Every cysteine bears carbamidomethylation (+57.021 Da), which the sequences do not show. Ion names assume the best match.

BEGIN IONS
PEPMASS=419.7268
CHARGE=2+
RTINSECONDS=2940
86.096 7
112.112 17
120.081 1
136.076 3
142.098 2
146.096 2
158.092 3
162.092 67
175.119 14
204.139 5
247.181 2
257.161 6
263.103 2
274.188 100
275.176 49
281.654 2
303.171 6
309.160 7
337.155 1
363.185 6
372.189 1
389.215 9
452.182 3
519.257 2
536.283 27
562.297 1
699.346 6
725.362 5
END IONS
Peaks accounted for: 175.119 (y1 +R), 274.188 (y2 +V), 389.215 (y3 +D), 536.283 (y4 +F), 158.092 (y1-17), 257.161 (y2-17), 372.189 (y3-17), 519.257 (y4-17), 263.103 (internal FD), 120.081 (immonium F)
ID: SKSFDVR
Confidence in the match: 45%
Could also be: SKSDFVR - 30%
The peaks leave doubt about the order of one residue pair.
Precursor neutral mass: 837.439 Da

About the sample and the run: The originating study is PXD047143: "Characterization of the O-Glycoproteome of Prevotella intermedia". The sample analysed here came from Prevotella intermedia ATCC 25611 = DSM 20706. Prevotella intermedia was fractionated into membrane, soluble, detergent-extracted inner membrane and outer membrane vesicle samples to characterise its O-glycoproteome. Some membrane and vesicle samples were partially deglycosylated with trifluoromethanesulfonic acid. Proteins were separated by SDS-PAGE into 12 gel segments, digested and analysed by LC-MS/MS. Sample details: strain: ATCC 25611. The sample was digested using trypsin. The mass spectrometer used for acquisition was Orbitrap Fusion Lumos.